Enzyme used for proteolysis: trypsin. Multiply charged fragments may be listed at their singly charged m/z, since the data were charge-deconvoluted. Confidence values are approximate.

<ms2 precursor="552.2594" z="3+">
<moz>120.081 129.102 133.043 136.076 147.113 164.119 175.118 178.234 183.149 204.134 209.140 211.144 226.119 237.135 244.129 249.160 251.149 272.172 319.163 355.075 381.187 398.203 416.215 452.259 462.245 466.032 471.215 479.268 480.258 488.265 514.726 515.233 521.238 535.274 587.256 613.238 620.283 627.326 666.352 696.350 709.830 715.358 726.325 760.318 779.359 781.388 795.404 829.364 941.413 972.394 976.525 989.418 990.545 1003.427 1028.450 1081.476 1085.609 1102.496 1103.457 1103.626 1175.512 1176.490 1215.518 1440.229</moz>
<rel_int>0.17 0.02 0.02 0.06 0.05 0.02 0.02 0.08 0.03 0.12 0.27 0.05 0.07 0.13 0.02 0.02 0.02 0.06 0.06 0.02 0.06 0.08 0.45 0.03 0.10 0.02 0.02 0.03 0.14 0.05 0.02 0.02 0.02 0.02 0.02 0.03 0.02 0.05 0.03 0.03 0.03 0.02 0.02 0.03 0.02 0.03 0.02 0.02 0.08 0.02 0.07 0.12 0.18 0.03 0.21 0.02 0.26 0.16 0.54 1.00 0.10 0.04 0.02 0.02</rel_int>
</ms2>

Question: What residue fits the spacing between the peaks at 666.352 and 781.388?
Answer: It works out to 115.036, which fits aspartate (D) (residue mass 115.027).

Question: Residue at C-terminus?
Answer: The residue is lysine (K).

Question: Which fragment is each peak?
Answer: 147.113 [y1 +K] | 204.134 [y2 +G] | 319.163 [y3 +N(+0.98)] | 416.215 [y4 +P] | 666.352 [y6 +LH] | 781.388 [y7 +D] | 941.413 [y8 +C(+57.02)] | 471.215 [y8++] | 1028.450 [y9 +S] | 514.726 [y9++] | 1175.512 [y10 +F] | 709.830 [y13++ +GSV] | 237.135 [b2 +HV] | 381.187 [b4 +GS] | 480.258 [b5 +V] | 627.326 [b6 +F] | 989.418 [b9 +SC(+57.02)D] | 1102.496 [b10 +L] | 620.283 [b11++ +H] | 726.325 [b13++ +PN(+0.98)] | 129.102 [y1-H2O] | 398.203 [y4-H2O] | 462.245 [b5-H2O] | 696.350 [b7-H2O] | 209.140 [a2] | 452.259 [a5] | 226.119 [internal VGS-H2O] | 244.129 [internal VGS] | 251.149 [internal LH] | 120.081 [immonium F] | 133.043 [immonium C(cam)]

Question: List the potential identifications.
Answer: HVGSVFSC(+57.02)DLHPN(+0.98)GK, 0.99

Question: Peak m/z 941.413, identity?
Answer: At m/z 941.413: y8, corresponding to the last 8 residues (CDLHPNGK), charge 1+.